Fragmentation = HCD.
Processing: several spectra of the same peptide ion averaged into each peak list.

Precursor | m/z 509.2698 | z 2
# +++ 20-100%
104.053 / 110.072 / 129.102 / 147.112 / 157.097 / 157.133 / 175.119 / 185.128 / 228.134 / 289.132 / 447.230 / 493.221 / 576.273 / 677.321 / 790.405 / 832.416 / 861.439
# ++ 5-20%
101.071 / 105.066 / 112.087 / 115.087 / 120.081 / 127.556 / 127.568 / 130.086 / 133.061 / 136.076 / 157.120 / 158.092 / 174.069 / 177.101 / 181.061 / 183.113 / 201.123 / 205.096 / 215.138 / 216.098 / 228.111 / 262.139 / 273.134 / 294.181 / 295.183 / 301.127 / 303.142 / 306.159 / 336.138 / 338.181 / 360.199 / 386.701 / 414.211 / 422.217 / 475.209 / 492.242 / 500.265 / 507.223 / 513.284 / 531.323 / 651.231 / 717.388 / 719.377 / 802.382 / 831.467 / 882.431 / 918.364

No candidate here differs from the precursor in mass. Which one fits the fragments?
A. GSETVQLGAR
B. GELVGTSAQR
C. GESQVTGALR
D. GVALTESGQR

Candidate D.

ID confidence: 99%
Peaks accounted for:
- y1, 175.119
- y3, 360.199
- y4, 447.230
- y5, 576.273
- y6, 677.321
- y7, 790.405
- y8, 861.439
- b2, 157.097
- b3, 228.134
- y1-NH3, 158.092
- y7-H2O++, 386.701
- y8-H2O++, 422.217
- a2, 129.102
- precursor-H2O++, 500.265
- internal AL-CO, 157.133
- internal AL, 185.128
- internal LT, 215.138
- Q immonium, 101.071
- R-NH3 immonium, 112.087